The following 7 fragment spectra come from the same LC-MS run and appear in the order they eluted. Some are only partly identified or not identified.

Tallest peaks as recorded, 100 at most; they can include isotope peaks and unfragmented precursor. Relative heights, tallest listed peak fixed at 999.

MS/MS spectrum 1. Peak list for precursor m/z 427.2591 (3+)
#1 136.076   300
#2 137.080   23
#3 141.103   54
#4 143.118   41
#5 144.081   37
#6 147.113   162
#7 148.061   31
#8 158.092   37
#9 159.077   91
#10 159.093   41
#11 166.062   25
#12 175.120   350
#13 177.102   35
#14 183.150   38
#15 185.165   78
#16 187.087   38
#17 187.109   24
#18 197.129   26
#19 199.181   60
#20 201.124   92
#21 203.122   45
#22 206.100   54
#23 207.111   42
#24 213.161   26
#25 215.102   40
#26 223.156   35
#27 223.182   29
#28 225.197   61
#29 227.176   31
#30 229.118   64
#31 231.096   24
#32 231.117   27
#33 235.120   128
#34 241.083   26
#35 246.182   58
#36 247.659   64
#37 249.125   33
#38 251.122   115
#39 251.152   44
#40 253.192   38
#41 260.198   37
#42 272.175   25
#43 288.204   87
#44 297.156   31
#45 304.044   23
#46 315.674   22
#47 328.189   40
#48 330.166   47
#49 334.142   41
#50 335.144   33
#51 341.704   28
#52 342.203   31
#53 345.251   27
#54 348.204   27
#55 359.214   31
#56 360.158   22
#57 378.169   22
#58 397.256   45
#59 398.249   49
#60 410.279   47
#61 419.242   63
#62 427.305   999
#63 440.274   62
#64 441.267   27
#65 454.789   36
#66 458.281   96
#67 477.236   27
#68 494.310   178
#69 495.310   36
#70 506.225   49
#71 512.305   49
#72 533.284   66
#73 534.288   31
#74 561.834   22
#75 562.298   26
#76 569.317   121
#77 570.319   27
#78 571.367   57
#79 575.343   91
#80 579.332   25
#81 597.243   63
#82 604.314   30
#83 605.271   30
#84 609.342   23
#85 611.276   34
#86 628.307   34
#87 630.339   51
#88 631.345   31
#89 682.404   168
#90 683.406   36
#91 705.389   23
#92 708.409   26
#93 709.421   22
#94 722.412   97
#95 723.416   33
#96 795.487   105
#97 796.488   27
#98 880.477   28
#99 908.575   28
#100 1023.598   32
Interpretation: KMVVIVDPHIK via the M+1 peak [near certain]
Chemical formula: C59H103N15O14S
Peaks accounted for:
y4 494.310
y1 147.113
b4 458.281
y4^2 247.659
b4-H2O 440.274
b5 571.367
y3 397.256
y2 260.198
y4 iso1 495.310
b3 359.214
y6 708.409
y5 609.342

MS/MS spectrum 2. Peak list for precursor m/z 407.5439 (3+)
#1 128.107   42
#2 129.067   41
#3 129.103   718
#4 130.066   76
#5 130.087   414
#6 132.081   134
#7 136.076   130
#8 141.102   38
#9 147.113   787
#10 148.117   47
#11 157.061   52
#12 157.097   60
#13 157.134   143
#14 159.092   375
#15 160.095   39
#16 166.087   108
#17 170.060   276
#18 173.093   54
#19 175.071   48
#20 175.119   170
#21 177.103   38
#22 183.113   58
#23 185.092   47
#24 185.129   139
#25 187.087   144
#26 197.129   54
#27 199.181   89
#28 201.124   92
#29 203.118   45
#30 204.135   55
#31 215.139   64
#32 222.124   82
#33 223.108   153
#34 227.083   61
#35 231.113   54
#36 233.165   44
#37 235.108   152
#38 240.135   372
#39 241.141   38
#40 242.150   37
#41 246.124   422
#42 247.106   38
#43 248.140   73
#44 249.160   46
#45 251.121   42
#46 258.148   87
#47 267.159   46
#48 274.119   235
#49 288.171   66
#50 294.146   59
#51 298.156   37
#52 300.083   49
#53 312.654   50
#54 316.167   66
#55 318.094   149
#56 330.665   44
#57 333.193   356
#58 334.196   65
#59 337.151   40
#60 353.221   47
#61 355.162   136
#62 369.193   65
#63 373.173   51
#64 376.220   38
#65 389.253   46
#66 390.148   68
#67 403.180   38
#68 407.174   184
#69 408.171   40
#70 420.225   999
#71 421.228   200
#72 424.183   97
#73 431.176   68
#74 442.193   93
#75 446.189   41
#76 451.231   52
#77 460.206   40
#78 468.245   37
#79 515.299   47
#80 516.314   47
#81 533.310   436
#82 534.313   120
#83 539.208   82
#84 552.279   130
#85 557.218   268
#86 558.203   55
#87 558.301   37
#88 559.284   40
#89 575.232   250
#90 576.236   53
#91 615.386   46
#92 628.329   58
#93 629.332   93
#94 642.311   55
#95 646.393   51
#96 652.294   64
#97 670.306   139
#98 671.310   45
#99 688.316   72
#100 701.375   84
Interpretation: EKN[Deamidated]SDLISWK [near certain]
Chemical formula: C54H85N13O19
Peaks accounted for:
y3 420.225
y1 147.113
y1-H2O 129.103
y4 533.310
int. SW-CO 246.124
y1-NH3 130.087
W immonium 159.092
b2-H2O 240.135
y2 333.193
b5-H2O 557.218
b5 575.232
int. SW 274.119
y3 iso1 421.228
int. N[Deamidated]SD 318.094
b6-H2O 670.306
b3-H2O 355.162
y4 iso1 534.313
b4-H2O 442.193
int. IS 201.124
b2 258.148
b6 688.316
int. N[Deamidated]SDL 431.176
y2-NH3 316.167
y2 iso1 334.196
int. IS-H2O 183.113
b5-NH3 558.203
b5 iso1 576.236
y5 646.393
b3 373.173
int. N[Deamidated]SD-H2O 300.083
y4-H2O 515.299
y1 iso1 148.117
y4^2 267.159
b6-H2O iso1 671.310
int. KN[Deamidated]SD 446.189
b4 460.206
W immonium iso1 160.095

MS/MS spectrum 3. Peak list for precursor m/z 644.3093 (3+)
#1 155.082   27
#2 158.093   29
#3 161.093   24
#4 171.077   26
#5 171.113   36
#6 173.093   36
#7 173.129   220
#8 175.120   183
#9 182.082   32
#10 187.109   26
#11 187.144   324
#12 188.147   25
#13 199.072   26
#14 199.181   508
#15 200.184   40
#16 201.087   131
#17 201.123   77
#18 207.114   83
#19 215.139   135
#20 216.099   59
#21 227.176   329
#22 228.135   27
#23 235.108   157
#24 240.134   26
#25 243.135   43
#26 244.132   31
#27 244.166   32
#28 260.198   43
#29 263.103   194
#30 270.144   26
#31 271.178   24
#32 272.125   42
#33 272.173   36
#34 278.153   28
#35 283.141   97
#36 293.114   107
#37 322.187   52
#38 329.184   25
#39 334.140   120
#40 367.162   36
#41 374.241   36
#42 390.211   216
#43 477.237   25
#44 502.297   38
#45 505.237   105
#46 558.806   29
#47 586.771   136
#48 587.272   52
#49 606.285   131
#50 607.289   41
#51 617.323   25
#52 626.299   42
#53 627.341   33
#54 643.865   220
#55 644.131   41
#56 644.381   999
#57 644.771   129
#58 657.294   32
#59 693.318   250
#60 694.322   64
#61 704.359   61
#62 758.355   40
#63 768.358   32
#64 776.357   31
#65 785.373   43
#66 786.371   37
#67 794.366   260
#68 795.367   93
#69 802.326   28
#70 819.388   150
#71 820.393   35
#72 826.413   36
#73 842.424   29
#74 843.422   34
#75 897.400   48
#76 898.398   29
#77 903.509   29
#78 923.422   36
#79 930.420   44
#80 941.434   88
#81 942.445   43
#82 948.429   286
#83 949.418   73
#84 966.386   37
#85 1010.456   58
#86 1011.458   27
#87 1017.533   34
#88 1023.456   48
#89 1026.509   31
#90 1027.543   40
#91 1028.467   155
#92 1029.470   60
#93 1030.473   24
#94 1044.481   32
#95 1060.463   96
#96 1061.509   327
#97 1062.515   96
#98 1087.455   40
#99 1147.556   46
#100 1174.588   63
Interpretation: TLNTNTGTVSFTSTDGSAR via the M+1 peak [very likely]
Chemical formula: C78H128N24O33
Peaks accounted for:
a2 187.144
y8 794.366
y7 693.318
y4 390.211
y1 175.120
y10 1028.467
b2 215.139
y6 606.285
y5 505.237
y8 iso1 795.367
y9 941.434
y7 iso1 694.322
y10 iso1 1029.470
int. GSA 216.099
y10-H2O 1010.456
y9 iso1 942.445
y6 iso1 607.289
y9-H2O 923.422
y8-H2O 776.357
y1-NH3 158.093
y10-H2O iso1 1011.458
b3 329.184
a2 iso1 188.147
y10 iso2 1030.473

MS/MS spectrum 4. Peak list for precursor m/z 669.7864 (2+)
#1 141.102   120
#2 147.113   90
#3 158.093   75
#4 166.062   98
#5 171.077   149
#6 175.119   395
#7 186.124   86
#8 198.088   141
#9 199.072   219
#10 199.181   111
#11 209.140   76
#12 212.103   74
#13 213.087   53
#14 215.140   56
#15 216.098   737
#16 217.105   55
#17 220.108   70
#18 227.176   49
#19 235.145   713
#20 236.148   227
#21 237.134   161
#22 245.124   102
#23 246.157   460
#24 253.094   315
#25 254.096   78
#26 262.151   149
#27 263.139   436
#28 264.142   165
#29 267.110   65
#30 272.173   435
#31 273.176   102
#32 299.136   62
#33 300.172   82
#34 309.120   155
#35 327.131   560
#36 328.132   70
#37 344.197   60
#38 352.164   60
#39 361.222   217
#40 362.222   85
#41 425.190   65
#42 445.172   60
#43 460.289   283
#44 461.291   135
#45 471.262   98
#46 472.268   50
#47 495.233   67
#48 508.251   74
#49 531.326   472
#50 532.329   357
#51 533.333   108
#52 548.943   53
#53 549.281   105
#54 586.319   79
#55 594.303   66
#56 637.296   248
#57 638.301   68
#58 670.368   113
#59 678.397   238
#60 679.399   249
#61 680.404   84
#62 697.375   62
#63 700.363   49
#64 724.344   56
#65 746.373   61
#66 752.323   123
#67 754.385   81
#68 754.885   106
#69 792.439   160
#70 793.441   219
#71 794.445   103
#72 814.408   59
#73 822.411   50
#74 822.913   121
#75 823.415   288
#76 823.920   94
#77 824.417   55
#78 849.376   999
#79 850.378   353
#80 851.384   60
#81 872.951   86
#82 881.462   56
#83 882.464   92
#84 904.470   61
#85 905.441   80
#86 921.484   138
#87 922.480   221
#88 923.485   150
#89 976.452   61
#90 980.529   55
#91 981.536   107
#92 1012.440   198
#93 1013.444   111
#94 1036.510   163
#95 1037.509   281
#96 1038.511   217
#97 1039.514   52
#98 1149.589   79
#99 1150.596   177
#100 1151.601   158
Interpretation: [Delta:H(2)C(2)]-DGQYPDEFDAR [likely]
Peaks accounted for:
y7 849.376
b3 327.131
y2 246.157
y1 175.119
y7 iso1 850.378
y5 637.296
b2 199.072
y8 1012.440
b3-H2O 309.120
a2 171.077
y6 752.323
y8 iso1 1013.444
y1-NH3 158.093
y4 508.251
b3 iso1 328.132
y5 iso1 638.301
y7^2 425.190
a3 299.136
y7 iso2 851.384

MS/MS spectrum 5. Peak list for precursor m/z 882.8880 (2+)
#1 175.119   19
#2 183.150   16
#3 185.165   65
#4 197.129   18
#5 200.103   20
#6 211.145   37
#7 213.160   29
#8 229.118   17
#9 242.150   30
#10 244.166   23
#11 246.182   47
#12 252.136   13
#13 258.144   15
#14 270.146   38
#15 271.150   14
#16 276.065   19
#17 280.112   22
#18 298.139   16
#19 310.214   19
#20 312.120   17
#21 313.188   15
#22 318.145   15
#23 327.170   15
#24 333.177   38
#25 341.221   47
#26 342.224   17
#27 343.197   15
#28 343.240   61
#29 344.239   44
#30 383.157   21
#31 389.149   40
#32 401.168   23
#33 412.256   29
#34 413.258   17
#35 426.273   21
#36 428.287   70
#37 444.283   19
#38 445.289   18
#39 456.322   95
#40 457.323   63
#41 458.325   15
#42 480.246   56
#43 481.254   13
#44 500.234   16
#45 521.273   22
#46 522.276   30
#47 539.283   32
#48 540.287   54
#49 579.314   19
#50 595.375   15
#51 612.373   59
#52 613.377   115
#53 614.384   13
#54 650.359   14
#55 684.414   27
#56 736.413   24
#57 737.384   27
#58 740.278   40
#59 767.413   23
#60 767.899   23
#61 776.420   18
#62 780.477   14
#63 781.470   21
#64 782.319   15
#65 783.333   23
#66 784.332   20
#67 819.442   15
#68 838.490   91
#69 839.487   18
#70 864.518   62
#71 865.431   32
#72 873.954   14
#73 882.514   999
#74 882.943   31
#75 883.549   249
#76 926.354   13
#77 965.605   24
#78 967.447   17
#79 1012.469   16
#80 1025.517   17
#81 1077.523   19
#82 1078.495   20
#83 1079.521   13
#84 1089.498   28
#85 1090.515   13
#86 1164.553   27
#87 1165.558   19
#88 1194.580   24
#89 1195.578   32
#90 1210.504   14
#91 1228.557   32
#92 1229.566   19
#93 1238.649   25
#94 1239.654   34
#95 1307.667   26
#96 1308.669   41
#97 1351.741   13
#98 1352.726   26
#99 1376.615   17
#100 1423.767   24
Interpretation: IDC[Carbamidomethyl]FSEM[Oxidation]QSAVFGEK via the M+1 peak [very likely]
Chemical formula: C75H114N18O27S2
Peaks accounted for:
y4 480.246
b3 389.149
y3 333.177
y11 1228.557
y8 865.431
y11-CH4SO 1164.553
y7 737.384
y5 579.314
y11 iso1 1229.566
y11-CH4SO iso1 1165.558
y10-CH4SO 1077.523
b2 229.118
y9 1012.469
y2-H2O 258.144
y6 650.359
y4 iso1 481.254

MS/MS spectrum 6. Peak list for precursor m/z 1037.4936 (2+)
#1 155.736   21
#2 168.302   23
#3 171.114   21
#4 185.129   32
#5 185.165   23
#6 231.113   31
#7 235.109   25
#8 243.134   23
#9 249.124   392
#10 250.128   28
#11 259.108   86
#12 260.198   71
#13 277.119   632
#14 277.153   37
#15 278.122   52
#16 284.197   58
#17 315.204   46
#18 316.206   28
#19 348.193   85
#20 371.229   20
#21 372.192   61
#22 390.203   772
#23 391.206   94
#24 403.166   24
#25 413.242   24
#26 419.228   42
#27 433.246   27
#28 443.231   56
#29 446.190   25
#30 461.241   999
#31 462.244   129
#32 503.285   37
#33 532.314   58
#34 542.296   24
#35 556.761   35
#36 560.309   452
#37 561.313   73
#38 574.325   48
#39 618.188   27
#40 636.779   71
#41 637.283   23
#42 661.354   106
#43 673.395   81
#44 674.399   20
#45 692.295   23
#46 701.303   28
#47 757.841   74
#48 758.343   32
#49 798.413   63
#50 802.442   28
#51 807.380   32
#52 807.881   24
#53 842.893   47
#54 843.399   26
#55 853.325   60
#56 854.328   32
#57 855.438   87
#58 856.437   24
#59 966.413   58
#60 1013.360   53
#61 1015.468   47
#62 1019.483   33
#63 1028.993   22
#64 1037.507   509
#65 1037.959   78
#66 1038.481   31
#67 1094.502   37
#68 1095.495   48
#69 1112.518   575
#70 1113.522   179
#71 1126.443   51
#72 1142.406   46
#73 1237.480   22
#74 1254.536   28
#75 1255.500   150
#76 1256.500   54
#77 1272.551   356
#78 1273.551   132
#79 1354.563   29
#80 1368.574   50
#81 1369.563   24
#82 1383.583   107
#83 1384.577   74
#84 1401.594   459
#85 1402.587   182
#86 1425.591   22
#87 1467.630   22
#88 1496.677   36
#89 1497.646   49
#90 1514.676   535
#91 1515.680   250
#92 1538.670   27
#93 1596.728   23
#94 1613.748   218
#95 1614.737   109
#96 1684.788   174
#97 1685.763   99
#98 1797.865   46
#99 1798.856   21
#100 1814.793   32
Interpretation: [Acetyl]-AYLAVIEC[Carbamidomethyl]PC[Carbamidomethyl]GHSANEIK [very likely]
Chemical formula: C89H140N24O29S2
Peaks accounted for:
b4 461.241
b3 390.203
b2 277.119
y10 1112.518
y13 1514.676
y12 1401.594
b5 560.309
a2 249.124
y11 1272.551
y13 iso1 1515.680
y14 1613.748
y12 iso1 1402.587
y10 iso1 1113.522
y15 1684.788
y11 iso1 1273.551
b4 iso1 462.244
y12-H2O 1383.583
y6 661.354
b3 iso1 391.206
y8 855.438
b2-H2O 259.108
int. YLA 348.193
b6 673.395
y12-H2O iso1 1384.577
y13^2 757.841
b5 iso1 561.313
y2 260.198
y11^2 636.779
y7 798.413
b3-H2O 372.192
int. LAV 284.197
a5 532.314
b4-H2O 443.231
b2 iso1 278.122
y13-NH3 1497.646
y10-NH3 1095.495
y5 574.325
y9 1015.468
y15^2 842.893
y16 1797.865
y10-H2O 1094.502
int. YL 277.153
y4 503.285
y13-H2O 1496.677
y10^2 556.761
b16 1814.793
int. LA 185.129
y13^2 iso1 758.343
y14^2 807.380
a2 iso1 250.128
b7 802.442
y11-H2O 1254.536
y12^2 701.303
a4 433.246
y15^2 iso1 843.399
int. IEC[Carbamidomethyl] 403.166
y8 iso1 856.437
int. AVIE 413.242
y14^2 iso1 807.881
b5-H2O 542.296
y12-H2O^2 692.295
y11^2 iso1 637.283
y14-NH3 1596.728
int. IE 243.134
int. AV 171.114
y16 iso1 1798.856
b6 iso1 674.399
y3-H2O 371.229

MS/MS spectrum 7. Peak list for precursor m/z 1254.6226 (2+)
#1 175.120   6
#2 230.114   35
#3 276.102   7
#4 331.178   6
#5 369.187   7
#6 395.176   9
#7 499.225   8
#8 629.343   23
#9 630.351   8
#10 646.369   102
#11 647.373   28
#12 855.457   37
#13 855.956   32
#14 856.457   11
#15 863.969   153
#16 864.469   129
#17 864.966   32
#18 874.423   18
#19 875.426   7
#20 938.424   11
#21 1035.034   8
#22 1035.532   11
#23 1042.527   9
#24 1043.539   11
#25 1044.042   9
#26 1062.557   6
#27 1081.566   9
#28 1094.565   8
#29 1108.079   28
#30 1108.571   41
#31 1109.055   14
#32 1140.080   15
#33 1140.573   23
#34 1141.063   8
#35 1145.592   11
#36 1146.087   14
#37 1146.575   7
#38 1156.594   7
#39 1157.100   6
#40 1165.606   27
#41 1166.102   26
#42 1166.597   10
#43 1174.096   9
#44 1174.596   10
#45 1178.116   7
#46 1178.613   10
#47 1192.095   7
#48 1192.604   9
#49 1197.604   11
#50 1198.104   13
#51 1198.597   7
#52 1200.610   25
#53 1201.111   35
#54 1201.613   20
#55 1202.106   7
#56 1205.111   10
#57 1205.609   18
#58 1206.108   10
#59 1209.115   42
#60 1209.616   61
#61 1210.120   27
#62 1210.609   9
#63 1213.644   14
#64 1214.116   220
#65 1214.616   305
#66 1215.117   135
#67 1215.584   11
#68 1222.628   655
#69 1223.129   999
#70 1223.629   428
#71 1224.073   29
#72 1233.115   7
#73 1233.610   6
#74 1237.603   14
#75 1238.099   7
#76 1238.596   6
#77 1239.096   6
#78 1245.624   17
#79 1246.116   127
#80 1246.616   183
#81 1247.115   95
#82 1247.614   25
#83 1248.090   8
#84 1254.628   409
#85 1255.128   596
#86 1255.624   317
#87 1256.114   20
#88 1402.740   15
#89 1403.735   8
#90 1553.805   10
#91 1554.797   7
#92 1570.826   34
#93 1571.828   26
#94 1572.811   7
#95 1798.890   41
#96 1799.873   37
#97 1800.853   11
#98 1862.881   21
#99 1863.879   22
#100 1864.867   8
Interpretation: AM[Oxidation]GFPFDRPAPAATTLSDFLRPN [very likely]
Chemical formula: C113H170N30O33S
Peptide ends: one end was not made by the enzyme
Peaks accounted for:
parent-CH4SO^2 iso1 1223.129
parent-CH4SO^2 1222.628
parent^2 iso1 1255.128
parent-CH4SO^2 iso2 1223.629
parent^2 1254.628
parent^2 iso2 1255.624
parent-NH3^2 iso1 1246.616
y16^2 863.969
y16^2 iso1 864.469
parent-NH3^2 1246.116
y5 646.369
parent-NH3^2 iso2 1247.115
y20-NH3^2 1108.571
b18-CH4SO 1798.890
y16-NH3^2 855.457
y2 230.114
y15 1570.826
y16-NH3^2 iso1 855.956
y16^2 iso2 864.966
y5 iso1 647.373
y20-H2O^2 1108.079
y15 iso1 1571.828
parent-NH3^2 iso3 1247.614
b21^2 iso1 1140.573
y5-NH3 629.343
b18 iso1 1863.879
b18 1862.881
b17^2 874.423
parent-H2O^2 1245.624
y13 1402.740
b21^2 1140.080
y21^2 iso1 1146.087
y19^2 1043.539
y19-NH3^2 iso1 1035.532
y21^2 1145.592
y16-NH3^2 iso2 856.457
b8 938.424
y15-NH3 1553.805
b12-CH4SO 1210.609
y19^2 iso1 1044.042
y13 iso1 1403.735
y19-NH3^2 1035.034
b18 iso2 1864.867
y5-NH3 iso1 630.351
y3-NH3 369.187
y15-NH3 iso1 1554.797
b3 276.102
y10-NH3 1146.575
y9 1062.557

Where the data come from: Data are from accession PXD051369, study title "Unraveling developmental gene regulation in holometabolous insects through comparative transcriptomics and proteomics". The origin of the sample is Bombyx mori. The proteins underwent trypsin digestion. Acquisition: HCD on Orbitrap Exploris 480.